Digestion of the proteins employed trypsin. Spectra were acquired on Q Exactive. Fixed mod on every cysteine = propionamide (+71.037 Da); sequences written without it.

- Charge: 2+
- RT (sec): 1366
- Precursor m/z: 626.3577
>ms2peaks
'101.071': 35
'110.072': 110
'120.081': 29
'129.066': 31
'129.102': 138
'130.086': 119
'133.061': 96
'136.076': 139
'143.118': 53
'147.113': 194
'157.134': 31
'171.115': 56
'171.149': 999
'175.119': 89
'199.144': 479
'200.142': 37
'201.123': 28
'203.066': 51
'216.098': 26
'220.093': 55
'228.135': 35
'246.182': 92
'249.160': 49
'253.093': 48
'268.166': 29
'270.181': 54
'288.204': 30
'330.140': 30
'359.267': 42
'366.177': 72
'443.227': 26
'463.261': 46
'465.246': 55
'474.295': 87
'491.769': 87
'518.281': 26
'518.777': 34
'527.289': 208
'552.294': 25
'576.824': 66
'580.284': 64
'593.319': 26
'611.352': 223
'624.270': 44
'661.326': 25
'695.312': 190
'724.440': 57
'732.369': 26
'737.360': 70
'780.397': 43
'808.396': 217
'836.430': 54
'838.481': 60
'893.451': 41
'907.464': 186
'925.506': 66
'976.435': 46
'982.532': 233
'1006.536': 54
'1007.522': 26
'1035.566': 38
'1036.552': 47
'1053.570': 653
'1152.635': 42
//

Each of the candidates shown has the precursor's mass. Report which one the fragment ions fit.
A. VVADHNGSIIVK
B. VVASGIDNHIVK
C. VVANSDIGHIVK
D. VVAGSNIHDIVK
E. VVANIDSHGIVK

D, peptide VVAGSNIHDIVK. Matched b and y ions stand at 13 for A, 14 for B, 13 for C, 19 for D and 14 for E.

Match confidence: 99%
What each peak is: 101.071 internal-AG-CO | 110.072 immonium H | 129.066 internal-AG | 129.102 y1-H2O | 130.086 y1-NH3 | 143.118 internal-VA-CO | 147.113 y1 | 171.115 internal-VA | 171.149 a2 | 199.144 b2 | 216.098 internal-AGS | 228.135 internal-NI | 246.182 y2 | 253.093 internal-HD | 270.181 b3 | 330.140 internal-AGSN | 359.267 y3 | 366.177 internal-IHD | 463.261 y8^2+ | 465.246 internal-HDIV | 474.295 y4 | 491.769 y9^2+ | 518.281 y10-H2O^2+ | 518.777 y10-NH3^2+ | 527.289 y10^2+ | 576.824 y11^2+ | 611.352 y5 | 724.440 y6 | 838.481 y7 | 893.451 b9 | 925.506 y8 | 982.532 y9 | 1006.536 b10 | 1035.566 y10-H2O | 1036.552 y10-NH3 | 1053.570 y10 | 1152.635 y11